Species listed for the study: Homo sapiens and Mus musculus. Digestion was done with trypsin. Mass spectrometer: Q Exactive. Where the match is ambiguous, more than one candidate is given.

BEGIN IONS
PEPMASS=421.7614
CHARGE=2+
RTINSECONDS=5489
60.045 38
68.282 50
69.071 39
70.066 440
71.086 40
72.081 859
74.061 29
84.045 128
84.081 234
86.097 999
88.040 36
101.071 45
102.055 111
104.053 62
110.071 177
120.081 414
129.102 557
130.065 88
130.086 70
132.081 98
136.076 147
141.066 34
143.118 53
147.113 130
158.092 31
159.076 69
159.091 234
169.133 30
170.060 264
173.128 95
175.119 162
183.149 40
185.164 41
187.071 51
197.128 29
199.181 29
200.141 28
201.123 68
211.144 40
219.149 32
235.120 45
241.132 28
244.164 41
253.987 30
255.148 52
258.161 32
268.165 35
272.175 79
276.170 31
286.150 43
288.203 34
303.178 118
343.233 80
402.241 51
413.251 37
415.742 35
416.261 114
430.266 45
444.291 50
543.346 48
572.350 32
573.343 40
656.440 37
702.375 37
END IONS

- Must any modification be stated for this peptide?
  The answer is no.

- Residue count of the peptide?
  The peptide is 7 residues long.

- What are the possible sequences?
  WLISPVK
Match probability: 99%

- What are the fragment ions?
  60.045 (imm(S)), 70.066 (imm(P)), 72.081 (imm(V)), 84.081 (imm(K-NH3)), 86.097 (imm(L/I)), 129.102 (y1-H2O), 130.086 (y1-NH3), 147.113 (y1), 159.091 (imm(W)), 169.133 (int. PV-CO), 173.128 (int. IS-CO), 197.128 (int. PV), 201.123 (int. IS), 272.175 (y5²⁺), 343.233 (y3), 413.251 (b3), 430.266 (y4), 543.346 (y5), 656.440 (y6)

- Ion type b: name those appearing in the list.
  b3.

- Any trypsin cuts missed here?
  None were missed.

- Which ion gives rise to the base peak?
  The signal at m/z 86.097 is annotated imm(L/I): the immonium ion of leucine or isoleucine.

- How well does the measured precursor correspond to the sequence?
  Error in ppm: +2.5 (calculated m/z 421.7604).